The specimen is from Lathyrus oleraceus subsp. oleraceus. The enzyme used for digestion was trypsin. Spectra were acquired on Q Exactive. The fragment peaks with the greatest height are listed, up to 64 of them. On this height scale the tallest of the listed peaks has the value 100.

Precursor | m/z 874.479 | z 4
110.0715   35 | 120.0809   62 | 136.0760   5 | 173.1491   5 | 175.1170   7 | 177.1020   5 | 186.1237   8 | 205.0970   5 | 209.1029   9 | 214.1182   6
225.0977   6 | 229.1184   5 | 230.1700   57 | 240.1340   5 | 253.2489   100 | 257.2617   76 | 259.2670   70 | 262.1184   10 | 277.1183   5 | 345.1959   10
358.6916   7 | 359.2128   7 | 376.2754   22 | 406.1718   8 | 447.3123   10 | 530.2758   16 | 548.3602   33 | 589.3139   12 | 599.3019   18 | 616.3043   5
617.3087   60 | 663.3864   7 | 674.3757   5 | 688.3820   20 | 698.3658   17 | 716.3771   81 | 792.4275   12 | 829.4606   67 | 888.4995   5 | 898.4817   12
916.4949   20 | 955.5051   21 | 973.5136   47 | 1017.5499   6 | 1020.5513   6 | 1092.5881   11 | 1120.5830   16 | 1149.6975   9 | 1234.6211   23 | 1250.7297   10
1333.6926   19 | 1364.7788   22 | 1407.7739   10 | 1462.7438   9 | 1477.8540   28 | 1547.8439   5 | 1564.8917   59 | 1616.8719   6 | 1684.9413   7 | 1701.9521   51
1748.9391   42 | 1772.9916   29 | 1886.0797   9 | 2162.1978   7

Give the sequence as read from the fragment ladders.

The precursor m/z of 874.479 at charge 4+ translates to a neutral mass of 3493.887 Da.

We read the y series from the C-terminus, starting from water plus a proton (19.018):
y1 376.2754: +357.2576 = K(+229.16)
y2 447.3123: +71.0369 = A
y3 548.3602: +101.0479 = T
y4 663.3864: +115.0262 = D
y5 792.4275: +129.0411 = E
y6 1149.6975: +357.2700 = K(+229.16)
y7 1250.7297: +101.0322 = T
y8 1364.7788: +114.0491 = N
y9 1477.8540: +113.0752 = L/I
y10 1564.8917: +87.0377 = S
y11 1701.9521: +137.0604 = H
y12 1772.9916: +71.0395 = A
y13 1886.0797: +113.0881 = L/I
y15 2162.1978: +276.1181 = a mass that would fit E + F
Interval from the last y ion to the full peptide (MH+): 1332.70 = a gap (residues unknown)

b series | from N-terminus | start H+ (1.007):
b1 359.2128: +358.2055 = E with the terminal +229.16
b3 530.2758: +171.0630 = a mass that would fit G + N
b4 617.3087: +87.0329 = S
b5 716.3771: +99.0684 = V
b6 829.4606: +113.0835 = L/I
b7 916.4949: +87.0343 = S
b8 973.5136: +57.0187 = G
b9 1120.5830: +147.0694 = F
b10 1234.6211: +114.0381 = N
b11 1333.6926: +99.0715 = V
b12 1462.7438: +129.0512 = E

From b 1462.7438, y 1886.0797 and the neutral mass: 147.08 = F

Together the steps give (+229.16)-E[gap 171.0630]SVLSGFNVEFLAHSLNTK(+229.16)EDTAK(+229.16), with each open stretch written as its mass. Any L could be I.

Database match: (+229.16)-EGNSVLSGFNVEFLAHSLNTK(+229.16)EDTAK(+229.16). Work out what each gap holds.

171.0630 = GN (calculated 171.064)
The peptide's calculated mass is 3493.866 Da.

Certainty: secure
Identified fragments: {"716.3771": "b5", "829.4606": "b6", "120.0809": "immonium F", "617.3087": "b4", "1564.8917": "y10", "230.1700": "cleaved tag", "1701.9521": "y11", "973.5136": "b8", "110.0715": "immonium H", "548.3602": "y3", "1772.9916": "y12", "1477.8540": "y9", "1234.6211": "b10", "1364.7788": "y8", "376.2754": "y1", "955.5051": "b8-18", "688.3820": "a5", "916.4949": "b7", "1333.6926": "b11", "599.3019": "b4-18", "698.3658": "b5-18", "1120.5830": "b9", "530.2758": "b3", "792.4275": "y5", "589.3139": "a4", "898.4817": "b7-18", "1092.5881": "a9", "1250.7297": "y7", "262.1184": "FN internal", "447.3123": "y2", "1462.7438": "b12", "1886.0797": "y13", "209.1029": "AH internal", "1149.6975": "y6", "186.1237": "NV-28 internal", "406.1718": "SGFN internal", "663.3864": "y4", "359.2128": "b1", "2162.1978": "y15", "225.0977": "HS internal", "214.1182": "NV internal", "674.3757": "y8-17(2+)", "888.4995": "a7", "177.1020": "GF-28 internal", "277.1183": "EF internal", "229.1184": "VE internal", "205.0970": "GF internal"}